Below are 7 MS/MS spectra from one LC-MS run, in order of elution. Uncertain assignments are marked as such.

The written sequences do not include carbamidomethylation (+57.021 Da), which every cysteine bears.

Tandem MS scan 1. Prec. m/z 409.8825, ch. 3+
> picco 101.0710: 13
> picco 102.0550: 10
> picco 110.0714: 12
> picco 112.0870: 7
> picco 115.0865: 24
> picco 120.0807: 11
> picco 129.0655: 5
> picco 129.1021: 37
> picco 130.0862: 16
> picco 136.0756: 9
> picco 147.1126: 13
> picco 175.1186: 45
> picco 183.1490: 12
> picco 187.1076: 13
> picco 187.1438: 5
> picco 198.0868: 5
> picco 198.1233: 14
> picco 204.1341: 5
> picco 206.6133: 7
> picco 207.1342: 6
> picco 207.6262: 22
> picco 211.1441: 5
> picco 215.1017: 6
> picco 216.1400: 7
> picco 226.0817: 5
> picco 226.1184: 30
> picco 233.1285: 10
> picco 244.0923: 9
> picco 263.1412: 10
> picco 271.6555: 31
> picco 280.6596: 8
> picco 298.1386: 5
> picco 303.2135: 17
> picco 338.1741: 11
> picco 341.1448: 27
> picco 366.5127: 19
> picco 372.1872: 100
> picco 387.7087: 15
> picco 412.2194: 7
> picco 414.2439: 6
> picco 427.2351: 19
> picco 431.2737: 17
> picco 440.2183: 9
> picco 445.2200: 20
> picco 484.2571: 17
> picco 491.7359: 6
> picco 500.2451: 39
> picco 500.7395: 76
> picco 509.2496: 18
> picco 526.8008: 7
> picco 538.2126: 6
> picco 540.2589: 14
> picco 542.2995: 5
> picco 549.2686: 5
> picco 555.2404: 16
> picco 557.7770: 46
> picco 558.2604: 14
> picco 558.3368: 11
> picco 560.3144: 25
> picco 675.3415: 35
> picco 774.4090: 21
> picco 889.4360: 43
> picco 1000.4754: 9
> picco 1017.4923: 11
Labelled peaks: 175.1186 y1 +R; 303.2135 y2 +K; 431.2737 y3 +Q; 216.1400 y3++; 560.3144 y4 +E; 280.6596 y4++; 675.3415 y5 +D; 338.1741 y5++; 774.4090 y6 +V; 387.7087 y6++; 889.4360 y7 +D; 445.2200 y7++; 1017.4923 y8 +Q; 509.2496 y8++; 557.7770 y9++ +P; 372.1872 y9+++; 211.1441 b2 +LP; 414.2439 y3-NH3; 207.6262 y3-NH3++; 542.2995 y4-H2O; 271.6555 y4-H2O++; 1000.4754 y8-NH3; 500.2451 y8-H2O++; 500.7395 y8-NH3++; 549.2686 y9-NH3++; 183.1490 a2; 187.1076 internal DV-CO; 198.1233 internal PQ-CO; 215.1017 internal DV; 226.1184 internal PQ; 244.0923 internal QD; 341.1448 internal PQD; 555.2404 internal PQDVD; 101.0710 imm(Q); 102.0550 imm(E); 112.0870 imm(R-NH3)
First choice: LPQDVDEQKR (prob. 99%)
Mods: none; Precursor error: +0.1 ppm; Intensity explained: 72%; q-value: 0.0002

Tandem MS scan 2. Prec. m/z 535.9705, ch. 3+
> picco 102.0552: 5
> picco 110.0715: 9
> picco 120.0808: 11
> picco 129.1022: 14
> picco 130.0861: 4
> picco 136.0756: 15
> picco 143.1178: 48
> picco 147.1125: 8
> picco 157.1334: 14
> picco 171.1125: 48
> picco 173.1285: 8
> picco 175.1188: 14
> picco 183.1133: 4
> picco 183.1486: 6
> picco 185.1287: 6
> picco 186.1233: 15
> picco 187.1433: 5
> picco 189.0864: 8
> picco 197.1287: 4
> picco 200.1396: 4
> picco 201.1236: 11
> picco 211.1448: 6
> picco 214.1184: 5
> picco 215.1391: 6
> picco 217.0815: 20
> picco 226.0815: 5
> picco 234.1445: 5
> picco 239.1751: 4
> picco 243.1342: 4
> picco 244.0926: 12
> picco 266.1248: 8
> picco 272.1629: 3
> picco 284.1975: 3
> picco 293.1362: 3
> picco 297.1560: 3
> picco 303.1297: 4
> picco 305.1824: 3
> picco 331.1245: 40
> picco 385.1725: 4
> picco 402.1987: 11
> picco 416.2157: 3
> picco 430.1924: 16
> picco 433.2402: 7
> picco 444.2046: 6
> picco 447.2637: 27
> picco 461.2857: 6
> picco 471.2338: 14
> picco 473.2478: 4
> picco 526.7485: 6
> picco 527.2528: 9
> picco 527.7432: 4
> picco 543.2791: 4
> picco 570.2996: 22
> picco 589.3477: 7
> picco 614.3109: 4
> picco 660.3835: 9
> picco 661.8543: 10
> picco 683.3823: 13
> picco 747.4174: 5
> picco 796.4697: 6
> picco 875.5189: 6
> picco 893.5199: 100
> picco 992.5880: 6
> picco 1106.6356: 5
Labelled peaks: 147.1125 y1 +K; 234.1445 y2 +S; 305.1824 y3 +A; 433.2402 y4 +Q; 570.2996 y5 +H; 683.3823 y6 +I; 796.4697 y7 +L; 893.5199 y8 +P; 447.2637 y8++; 992.5880 y9 +V; 1106.6356 y10 +N; 661.8543 y12++ +SE; 171.1125 b2 +VA; 284.1975 b3 +I; 614.3109 b6 +SEN; 129.1022 y1-H2O; 130.0861 y1-NH3; 416.2157 y4-NH3; 143.1178 a2; 157.1334 internal AI-CO; 173.1285 internal IS-CO; 183.1133 internal IS-H2O; 183.1486 internal PL-CO; 185.1287 internal AI; 186.1233 internal NV-CO; 189.0864 internal SE-CO; 197.1287 internal VP; 201.1236 internal IS; 211.1448 internal PL; 214.1184 internal NV; 217.0815 internal SE; 226.0815 internal EN-H2O; 244.0926 internal EN; 266.1248 internal HQ; 331.1245 internal SEN; 430.1924 internal SENV; 461.2857 internal PLIH; 589.3477 internal PLIHQ; 660.3835 internal PLIHQA; 102.0552 imm(E); 110.0715 imm(H)
First choice: VAISENVPLIHQASK (prob. 75%); VAISENVPLLHQASK (prob. 25%)
Mass alone cannot separate the I and L versions.

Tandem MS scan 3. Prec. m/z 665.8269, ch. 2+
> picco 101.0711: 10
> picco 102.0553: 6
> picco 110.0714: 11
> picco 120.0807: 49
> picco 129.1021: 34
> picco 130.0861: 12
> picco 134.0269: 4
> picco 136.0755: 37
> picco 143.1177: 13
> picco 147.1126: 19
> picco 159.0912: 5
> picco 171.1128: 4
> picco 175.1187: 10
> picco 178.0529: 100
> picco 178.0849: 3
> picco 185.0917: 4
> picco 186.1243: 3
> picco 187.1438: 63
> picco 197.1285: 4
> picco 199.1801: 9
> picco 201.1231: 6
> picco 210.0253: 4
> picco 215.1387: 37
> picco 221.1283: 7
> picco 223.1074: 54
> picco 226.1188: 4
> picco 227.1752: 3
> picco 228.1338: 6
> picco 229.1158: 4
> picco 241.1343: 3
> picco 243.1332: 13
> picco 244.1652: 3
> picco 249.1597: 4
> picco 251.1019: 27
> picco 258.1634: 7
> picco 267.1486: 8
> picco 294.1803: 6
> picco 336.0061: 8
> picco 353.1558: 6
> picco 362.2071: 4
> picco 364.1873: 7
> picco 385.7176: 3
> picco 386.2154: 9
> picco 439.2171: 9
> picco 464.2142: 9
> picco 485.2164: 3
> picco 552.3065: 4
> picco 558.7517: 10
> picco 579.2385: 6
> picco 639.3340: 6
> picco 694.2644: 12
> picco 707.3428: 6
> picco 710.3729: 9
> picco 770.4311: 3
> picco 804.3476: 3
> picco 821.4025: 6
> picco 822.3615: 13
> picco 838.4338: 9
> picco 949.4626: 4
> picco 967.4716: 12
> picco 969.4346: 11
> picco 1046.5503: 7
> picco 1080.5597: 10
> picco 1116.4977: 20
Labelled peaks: 147.1126 y1 +K; 439.2171 y3 +YE; 552.3065 y4 +L; 639.3340 y5 +S; 710.3729 y6 +A; 838.4338 y7 +Q; 967.4716 y8 +E; 1080.5597 y9 +L; 251.1019 b2 +SY; 364.1873 b3 +L; 129.1021 y1-H2O; 130.0861 y1-NH3; 821.4025 y7-NH3; 949.4626 y8-H2O; 223.1074 a2; 101.0711 imm(Q); 102.0553 imm(E); 136.0755 imm(Y)
First choice: SYLEQASLYEK (prob. 99%)
Mods: none; Precursor error: -4.5 ppm; Intensity explained: 34%; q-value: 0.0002

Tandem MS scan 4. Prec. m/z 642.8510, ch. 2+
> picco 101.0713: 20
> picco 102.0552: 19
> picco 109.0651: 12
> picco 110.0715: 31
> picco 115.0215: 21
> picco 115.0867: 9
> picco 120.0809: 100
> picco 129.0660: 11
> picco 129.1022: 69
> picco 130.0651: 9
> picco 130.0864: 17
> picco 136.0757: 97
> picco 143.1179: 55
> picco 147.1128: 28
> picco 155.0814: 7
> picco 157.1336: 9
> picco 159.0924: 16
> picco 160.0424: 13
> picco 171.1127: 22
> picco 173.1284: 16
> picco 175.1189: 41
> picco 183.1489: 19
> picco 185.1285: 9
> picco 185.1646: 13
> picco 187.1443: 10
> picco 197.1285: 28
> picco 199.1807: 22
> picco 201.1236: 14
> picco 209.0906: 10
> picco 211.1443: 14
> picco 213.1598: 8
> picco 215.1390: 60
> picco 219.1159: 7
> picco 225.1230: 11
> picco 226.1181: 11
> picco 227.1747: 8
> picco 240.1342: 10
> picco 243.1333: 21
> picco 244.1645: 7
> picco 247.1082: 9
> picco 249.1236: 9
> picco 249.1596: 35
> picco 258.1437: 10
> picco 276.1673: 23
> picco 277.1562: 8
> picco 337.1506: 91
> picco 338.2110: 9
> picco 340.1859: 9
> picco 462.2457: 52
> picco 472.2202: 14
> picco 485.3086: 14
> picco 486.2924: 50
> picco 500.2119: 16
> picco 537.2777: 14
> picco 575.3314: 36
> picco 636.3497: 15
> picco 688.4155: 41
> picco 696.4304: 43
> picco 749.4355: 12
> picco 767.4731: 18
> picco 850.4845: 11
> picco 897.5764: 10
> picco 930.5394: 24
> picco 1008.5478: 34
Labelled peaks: 175.1189 y1 +R; 537.2777 y5; 636.3497 y6 +V; 749.4355 y7 +L; 850.4845 y8 +T; 1008.5478 y10 +GT; 277.1562 b2 +LY; 249.1596 a2; 240.1342 internal VTG-H2O; 258.1437 internal VTG; 120.0809 imm(F); 136.0757 imm(Y)
First choice: LYGTTLVTGFGR (prob. 90%)
Mods: none; Precursor error: +0.0 ppm; Intensity explained: 26%; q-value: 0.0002
Another precursor seems to contribute: QPQYAPLPIEK, charge 2, m/z 642.35; its peaks: 147.1128 y1; 226.1181 b2; 486.2924 y4; 696.4304 y6; 767.4731 y7; 930.5394 y8

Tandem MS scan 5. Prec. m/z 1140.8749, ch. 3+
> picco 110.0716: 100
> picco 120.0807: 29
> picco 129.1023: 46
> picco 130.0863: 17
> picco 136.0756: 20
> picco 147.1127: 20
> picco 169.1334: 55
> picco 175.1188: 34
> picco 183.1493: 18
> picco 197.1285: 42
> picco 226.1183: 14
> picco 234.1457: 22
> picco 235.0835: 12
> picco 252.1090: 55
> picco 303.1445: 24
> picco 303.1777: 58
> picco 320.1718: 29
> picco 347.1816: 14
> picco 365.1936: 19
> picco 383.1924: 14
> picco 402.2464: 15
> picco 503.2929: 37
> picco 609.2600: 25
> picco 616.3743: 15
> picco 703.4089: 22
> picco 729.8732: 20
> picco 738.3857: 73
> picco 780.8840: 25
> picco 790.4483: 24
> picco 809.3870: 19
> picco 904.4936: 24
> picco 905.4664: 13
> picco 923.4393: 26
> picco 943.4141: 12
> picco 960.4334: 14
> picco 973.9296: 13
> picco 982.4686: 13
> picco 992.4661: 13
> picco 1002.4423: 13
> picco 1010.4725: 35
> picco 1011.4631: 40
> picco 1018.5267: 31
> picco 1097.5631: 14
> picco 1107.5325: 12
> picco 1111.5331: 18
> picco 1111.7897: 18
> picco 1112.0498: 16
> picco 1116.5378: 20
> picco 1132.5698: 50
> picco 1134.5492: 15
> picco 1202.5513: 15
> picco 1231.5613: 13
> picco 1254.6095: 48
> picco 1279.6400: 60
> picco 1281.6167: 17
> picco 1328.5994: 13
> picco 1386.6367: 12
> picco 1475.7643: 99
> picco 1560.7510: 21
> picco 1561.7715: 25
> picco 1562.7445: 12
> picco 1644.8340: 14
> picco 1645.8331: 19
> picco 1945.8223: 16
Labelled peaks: 175.1188 y1 +R; 303.1777 y3 +GA; 402.2464 y4 +V; 503.2929 y5 +T; 616.3743 y6 +L; 703.4089 y7 +S; 790.4483 y8 +S; 904.4936 y9 +N; 1018.5267 y10 +N; 1132.5698 y11 +N; 1279.6400 y12 +F; 1475.7643 y14 +PV; 738.3857 y14++; 320.1718 b2 +YR; 809.3870 b7; 923.4393 b8 +N; 1010.4725 b9 +S; 1107.5325 b10 +P; 729.8732 y14-NH3++; 303.1445 b2-NH3; 992.4661 b9-H2O; 982.4686 a9; 169.1334 internal PV-CO; 197.1285 internal PV; 226.1183 internal GAP; 120.0807 imm(F); 136.0756 imm(Y)
First choice: YRPSSAFNSPFCTTNSGAPVFNNNSSLTVGAR (prob. 99%)
Mods: only the fixed ones; Precursor error: +2.2 ppm; Intensity explained: 52%; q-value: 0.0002

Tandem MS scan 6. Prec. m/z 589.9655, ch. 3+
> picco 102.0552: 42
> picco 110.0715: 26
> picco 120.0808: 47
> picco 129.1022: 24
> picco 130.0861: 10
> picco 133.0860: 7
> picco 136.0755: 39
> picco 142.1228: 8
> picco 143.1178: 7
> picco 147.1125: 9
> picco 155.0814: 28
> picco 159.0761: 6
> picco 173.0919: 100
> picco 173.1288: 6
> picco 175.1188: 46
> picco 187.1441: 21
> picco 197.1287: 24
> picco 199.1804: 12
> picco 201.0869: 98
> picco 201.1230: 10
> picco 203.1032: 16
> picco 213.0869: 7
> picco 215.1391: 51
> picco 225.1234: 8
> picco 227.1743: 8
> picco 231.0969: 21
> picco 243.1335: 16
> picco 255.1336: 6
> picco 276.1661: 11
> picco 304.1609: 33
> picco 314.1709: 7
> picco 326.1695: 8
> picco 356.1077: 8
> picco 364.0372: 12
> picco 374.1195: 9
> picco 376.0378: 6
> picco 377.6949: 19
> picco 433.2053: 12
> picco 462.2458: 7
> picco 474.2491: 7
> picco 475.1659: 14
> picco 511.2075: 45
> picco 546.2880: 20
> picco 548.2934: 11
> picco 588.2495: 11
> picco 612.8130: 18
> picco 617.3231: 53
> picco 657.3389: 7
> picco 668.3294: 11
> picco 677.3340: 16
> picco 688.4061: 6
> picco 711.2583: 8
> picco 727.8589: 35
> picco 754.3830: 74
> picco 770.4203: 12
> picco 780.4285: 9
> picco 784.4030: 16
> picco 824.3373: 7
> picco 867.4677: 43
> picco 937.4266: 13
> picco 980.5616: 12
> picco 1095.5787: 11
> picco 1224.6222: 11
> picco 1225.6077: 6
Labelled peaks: 175.1188 y1 +R; 304.1609 y2 +E; 433.2053 y3 +E; 546.2880 y4 +I; 617.3231 y5 +A; 754.3830 y6 +H; 377.6949 y6++; 867.4677 y7 +L; 1095.5787 y9 +DI; 548.2934 y9++; 1224.6222 y10 +E; 612.8130 y10++; 677.3340 y11++ +E; 727.8589 y12++ +T; 784.4030 y13++ +L; 201.0869 b2 +AE; 314.1709 b3 +L; 668.3294 y11-H2O++; 173.0919 a2; 187.1441 internal LT-CO; 197.1287 internal LT-H2O; 199.1804 internal IL-CO; 203.1032 internal TE-CO; 213.0869 internal TE-H2O; 215.1391 internal LT; 225.1234 internal EL-H2O; 227.1743 internal IL; 231.0969 internal TE; 243.1335 internal EL; 356.1077 internal EED-H2O; 374.1195 internal EED; 475.1659 internal TEED; 102.0552 imm(E); 110.0715 imm(H)
First choice: AELTEEDILHAIEER (prob. 99%)
Mods: none; Precursor error: +3.4 ppm; Intensity explained: 70%; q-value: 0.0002

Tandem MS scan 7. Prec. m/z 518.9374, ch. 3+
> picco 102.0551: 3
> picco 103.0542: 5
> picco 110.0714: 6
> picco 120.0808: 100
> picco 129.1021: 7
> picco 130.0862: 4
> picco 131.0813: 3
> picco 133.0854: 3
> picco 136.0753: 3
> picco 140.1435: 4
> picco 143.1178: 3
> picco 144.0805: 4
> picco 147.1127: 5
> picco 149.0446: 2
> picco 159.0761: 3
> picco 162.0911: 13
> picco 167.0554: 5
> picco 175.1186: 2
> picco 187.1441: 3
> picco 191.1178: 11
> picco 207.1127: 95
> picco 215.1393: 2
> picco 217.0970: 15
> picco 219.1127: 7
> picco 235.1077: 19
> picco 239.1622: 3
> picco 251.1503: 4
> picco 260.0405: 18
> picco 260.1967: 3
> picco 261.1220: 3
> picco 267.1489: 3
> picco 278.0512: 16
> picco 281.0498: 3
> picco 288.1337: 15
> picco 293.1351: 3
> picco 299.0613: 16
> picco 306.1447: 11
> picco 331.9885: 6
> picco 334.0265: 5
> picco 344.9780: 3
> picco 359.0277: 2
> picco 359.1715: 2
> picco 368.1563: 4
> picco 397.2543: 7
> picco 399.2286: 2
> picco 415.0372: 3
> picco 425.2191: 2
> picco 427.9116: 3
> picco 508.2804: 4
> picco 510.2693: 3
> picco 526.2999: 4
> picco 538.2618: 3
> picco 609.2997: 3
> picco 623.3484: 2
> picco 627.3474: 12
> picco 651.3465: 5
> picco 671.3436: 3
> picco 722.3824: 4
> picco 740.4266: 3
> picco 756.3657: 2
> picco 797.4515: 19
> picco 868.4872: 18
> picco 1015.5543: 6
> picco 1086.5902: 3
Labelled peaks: 147.1127 y1 +K; 260.1967 y2 +I; 397.2543 y3 +H; 526.2999 y4 +E; 627.3474 y5 +T; 740.4266 y6 +L; 797.4515 y7 +G; 399.2286 y7++; 868.4872 y8 +A; 1015.5543 y9 +F; 508.2804 y9++; 1086.5902 y10 +A; 235.1077 b2 +SF; 129.1021 y1-H2O; 130.0862 y1-NH3; 217.0970 b2-H2O; 207.1127 a2; 131.0813 internal SA-CO; 159.0761 internal SA; 187.1441 internal LT-CO; 191.1178 internal AF-CO; 215.1393 internal LT; 219.1127 internal AF; 251.1503 internal HI; 288.1337 internal FSA-H2O; 306.1447 internal FSA; 368.1563 internal TEH; 102.0551 imm(E); 110.0714 imm(H); 120.0808 imm(F)
First choice: SFFSAFAGLTEHIK (prob. 99%)
Mods: none; Precursor error: +1.6 ppm; Intensity explained: 71%; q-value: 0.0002

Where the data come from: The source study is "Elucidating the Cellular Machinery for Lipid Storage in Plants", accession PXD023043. Sampled organism(s): Nicotiana benthamiana. The study searches for proteins that interact with lipid droplet biogenesis factors in plants. GFP-tagged Arabidopsis LDIP and SEIPIN1 (with or without co-expressed LEC2) or free GFP were transiently expressed in Nicotiana benthamiana leaves and captured on GFP-Trap beads, and co-purified proteins were identified by mass spectrometry. The sample: material: leaf GFP affinity capture eluate; extract: GFP-Trap pull-down, in-gel trypsin digest. The protease here was trypsin. Instrument of acquisition: Q Exactive.